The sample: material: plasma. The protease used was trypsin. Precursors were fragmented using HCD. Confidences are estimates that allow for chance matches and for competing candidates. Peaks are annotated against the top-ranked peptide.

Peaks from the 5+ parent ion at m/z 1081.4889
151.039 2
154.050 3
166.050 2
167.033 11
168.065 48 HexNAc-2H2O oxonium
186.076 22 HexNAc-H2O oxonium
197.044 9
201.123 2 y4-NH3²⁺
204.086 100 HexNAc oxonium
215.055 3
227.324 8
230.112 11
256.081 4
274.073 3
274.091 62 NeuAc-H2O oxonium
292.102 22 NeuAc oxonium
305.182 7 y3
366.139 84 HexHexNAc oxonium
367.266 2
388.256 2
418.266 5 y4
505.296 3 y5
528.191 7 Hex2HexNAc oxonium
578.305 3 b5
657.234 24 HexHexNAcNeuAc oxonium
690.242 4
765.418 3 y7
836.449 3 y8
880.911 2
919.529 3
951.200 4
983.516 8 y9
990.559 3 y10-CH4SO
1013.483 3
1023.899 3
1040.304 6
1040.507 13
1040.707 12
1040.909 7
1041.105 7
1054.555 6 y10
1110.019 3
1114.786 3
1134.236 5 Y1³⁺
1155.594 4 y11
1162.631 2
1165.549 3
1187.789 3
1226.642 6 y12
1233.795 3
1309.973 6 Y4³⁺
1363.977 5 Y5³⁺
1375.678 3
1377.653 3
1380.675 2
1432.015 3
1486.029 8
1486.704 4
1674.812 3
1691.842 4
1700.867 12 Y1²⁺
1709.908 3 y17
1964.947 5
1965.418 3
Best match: QLAHQSN(HexNAc4Hex5NeuAc2)STNIFFSPVSIATAFAM(ox)LSLGTK with an M+1 precursor
How sure: fairly high, 90%
Modified residues: an N-glycan of composition HexNAc4Hex5NeuAc2 on N7 and oxidation on M24
Molecular formula: C227H361N43O105S
Calculated mass: 5401.3951 Da
Cleavages seen: 11 of 29
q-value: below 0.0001
Neutral mass: 5402.408 Da (M+1 peak)
Order not shown by the fragments: Q1-Q5, S6-F13, S14-I18, M24-L25, G28-K30